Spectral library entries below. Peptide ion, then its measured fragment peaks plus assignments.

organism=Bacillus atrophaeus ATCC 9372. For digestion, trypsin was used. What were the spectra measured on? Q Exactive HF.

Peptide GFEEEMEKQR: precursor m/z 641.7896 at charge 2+
102.055 / 9 [imm(E)]; 120.081 / 18 [imm(F)]; 127.087 / 14; 129.102 / 100; 147.113 / 17
155.081 / 39; 171.113 / 8; 175.119 / 35 [y_1]; 177.102 / 51 [a_2]; 187.144 / 12
198.123 / 8; 205.097 / 22 [b_2]; 216.134 / 31; 240.171 / 11; 250.153 / 6
258.144 / 9; 268.165 / 34; 303.175 / 9 [y_2]; 303.467 / 8; 311.211 / 6
327.165 / 6; 334.140 / 8 [b_3]; 339.239 / 12; 345.178 / 12; 377.206 / 7
431.273 / 10 [y_3]; 448.235 / 10; 475.227 / 9 [y_7^2+]; 507.266 / 11; 530.744 / 17 [y_8-H2O^2+]
539.744 / 12 [y_8^2+]; 560.312 / 13 [y_4]; 577.283 / 6; 597.324 / 8; 612.325 / 6
619.605 / 6; 623.361 / 9; 624.349 / 19; 631.836 / 9; 632.334 / 14
690.370 / 14; 691.358 / 39 [y_5]; 698.322 / 12; 804.459 / 9; 805.458 / 10
820.397 / 25 [y_6]; 826.417 / 9; 827.422 / 11; 848.438 / 8; 913.449 / 26
914.448 / 62; 919.490 / 11; 931.436 / 8 [y_7-H2O]; 935.492 / 14; 936.489 / 20
949.438 / 25 [y_7]; 983.493 / 6; 1012.526 / 6; 1013.515 / 27; 1047.539 / 6
1064.532 / 9; 1065.530 / 32; 1078.485 / 17 [y_8]; 1126.598 / 11
Match confidence: 0.99

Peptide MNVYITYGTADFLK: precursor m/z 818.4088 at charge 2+
120.081 / 11 [imm(F)]; 129.102 / 16 [y_1-H2O]; 130.087 / 8 [y_1-NH3]; 136.076 / 20 [imm(Y)]; 147.113 / 13 [y_1]
155.082 / 3; 159.091 / 3; 171.113 / 3; 175.119 / 4; 185.165 / 6
186.124 / 5 [int(NV-CO)]; 187.144 / 4 [int(IT-CO)]; 200.103 / 4; 200.139 / 4; 201.069 / 8
201.123 / 4; 214.117 / 7 [int(NV)]; 215.140 / 4 [int(IT)]; 218.096 / 5 [a_2]; 218.150 / 3
228.135 / 3; 229.063 / 7 [b_2-NH3]; 235.144 / 6 [int(VY-CO)]; 246.090 / 100 [b_2]; 249.160 / 7 [int(YI-CO)]
260.196 / 7 [y_2]; 263.138 / 5 [int(VY)]; 277.154 / 4 [int(YI)]; 284.197 / 4; 288.203 / 3
300.136 / 4; 317.163 / 5 [a_3]; 319.178 / 4; 345.159 / 55 [b_3]; 347.171 / 5
360.192 / 4; 377.181 / 9 [int(NVY)]; 407.264 / 11 [y_3]; 416.297 / 3; 463.197 / 12
480.227 / 9 [a_4]; 491.198 / 4 [b_4-NH3]; 508.219 / 10 [b_4]; 522.301 / 7; 576.285 / 4
591.248 / 4; 593.324 / 10 [y_5]; 609.259 / 3; 689.375 / 4; 694.384 / 7
738.311 / 5; 751.398 / 31 [y_7]; 802.452 / 6; 851.394 / 7; 896.433 / 3
914.458 / 24 [y_8]; 945.518 / 3; 997.489 / 6 [y_9-H2O]; 1015.507 / 58 [y_9]; 1017.503 / 4
1110.563 / 4; 1128.590 / 36 [y_10]; 1291.659 / 27 [y_11]; 1390.734 / 8 [y_12]
Match confidence: 0.99

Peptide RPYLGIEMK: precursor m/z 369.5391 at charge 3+
82.647 / 2; 83.211 / 2; 84.081 / 16 [imm(K-NH3)]; 86.097 / 100 [imm(L/I)]; 101.060 / 3
102.010 / 2; 104.052 / 3 [imm(M)]; 107.048 / 2; 113.587 / 2; 120.081 / 8
129.102 / 16 [y_1-H2O]; 130.086 / 11 [y_1-NH3]; 130.157 / 2; 136.076 / 35 [imm(Y)]; 143.118 / 22 [int(LG-CO)]
147.113 / 20 [y_1]; 155.806 / 2; 157.109 / 4; 171.112 / 12 [int(LG)]; 175.118 / 3
195.113 / 11; 196.144 / 2; 215.138 / 2; 243.136 / 3; 249.159 / 5
254.160 / 36 [b_2]; 254.994 / 10; 257.002 / 5; 260.142 / 3 [y_2-H2O]; 263.987 / 2
265.026 / 10; 272.994 / 3; 278.153 / 26 [y_2]; 300.154 / 15 [int(GIE)]; 323.867 / 2
327.076 / 3; 328.920 / 3; 340.170 / 3; 350.895 / 3; 351.859 / 3
371.218 / 6; 389.183 / 26 [y_3-H2O]; 389.230 / 9 [a_3]; 399.213 / 13 [b_3-H2O]; 400.211 / 3
407.195 / 13 [y_3]; 417.223 / 78 [b_3]; 484.981 / 2; 502.314 / 8 [a_4]; 520.272 / 5
527.000 / 2; 530.303 / 5 [b_4]; 540.488 / 2; 577.300 / 39 [y_5]; 587.327 / 15 [b_5]
813.242 / 2; 988.334 / 2
Match confidence: 0.99

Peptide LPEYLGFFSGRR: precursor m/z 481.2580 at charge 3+
101.071 / 21; 120.080 / 37 [imm(F)]; 129.065 / 13; 129.102 / 23; 130.065 / 12
130.086 / 11; 136.075 / 49 [imm(Y)]; 143.118 / 10; 147.113 / 13; 155.081 / 8
159.092 / 19; 170.060 / 13; 171.112 / 14; 175.119 / 49 [y_1]; 183.149 / 15 [a_2]
199.107 / 25; 199.180 / 12; 214.155 / 8; 227.101 / 31; 235.108 / 12
242.149 / 8; 244.106 / 8; 269.122 / 8; 276.154 / 9; 281.652 / 18
290.144 / 13; 293.110 / 9; 304.141 / 36; 312.171 / 8; 322.186 / 39
345.657 / 9; 367.164 / 23; 368.663 / 22; 386.663 / 9; 390.165 / 12 [int(PEY)]
402.199 / 9; 413.717 / 18 [y_7^2+]; 424.255 / 9; 439.213 / 10; 443.560 / 35 [y_11^3+]
470.262 / 33 [y_8^2+]; 475.267 / 8 [y_4]; 479.222 / 8; 485.250 / 82; 485.741 / 8
537.749 / 25; 540.739 / 8; 546.759 / 11; 551.793 / 79 [y_9^2+]; 562.297 / 52
594.292 / 19; 598.329 / 24 [b_5-H2O]; 605.306 / 9 [y_5-NH3]; 607.296 / 27; 616.313 / 100 [y_10^2+]
664.842 / 64 [y_11^2+]; 673.297 / 13; 675.373 / 9; 696.343 / 10; 709.362 / 36
736.315 / 30; 809.401 / 14 [y_7-NH3]; 873.424 / 10; 970.493 / 12
Match confidence: 0.99

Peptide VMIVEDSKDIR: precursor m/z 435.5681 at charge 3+
98.984 / 100; 101.071 / 14; 102.055 / 18 [imm(E)]; 103.521 / 10; 104.053 / 24 [imm(M)]
106.087 / 52; 106.983 / 10; 120.081 / 41; 129.102 / 63; 130.087 / 13
136.076 / 43; 147.113 / 28; 155.117 / 53; 159.076 / 22; 160.454 / 10
175.119 / 38 [y_1]; 185.165 / 38; 187.072 / 17; 187.107 / 18; 194.964 / 10
203.121 / 52 [a_2]; 210.950 / 37; 212.947 / 15; 213.160 / 18; 217.136 / 23
231.116 / 12 [b_2]; 235.030 / 11; 244.166 / 51; 247.108 / 12; 288.203 / 78 [y_2]
300.154 / 28; 303.423 / 18; 322.858 / 17; 340.864 / 17; 358.689 / 12
390.925 / 19; 417.045 / 11; 417.849 / 12; 422.714 / 16 [y_7-H2O^2+]; 431.721 / 11 [y_7^2+]
457.250 / 82; 481.250 / 15 [y_8^2+]; 570.337 / 34; 618.359 / 23 [y_5]; 669.313 / 12
683.428 / 13; 733.381 / 17 [y_6]; 766.370 / 11; 862.424 / 45 [y_7]; 961.479 / 19
997.499 / 14; 1314.200 / 10
Match confidence: 0.99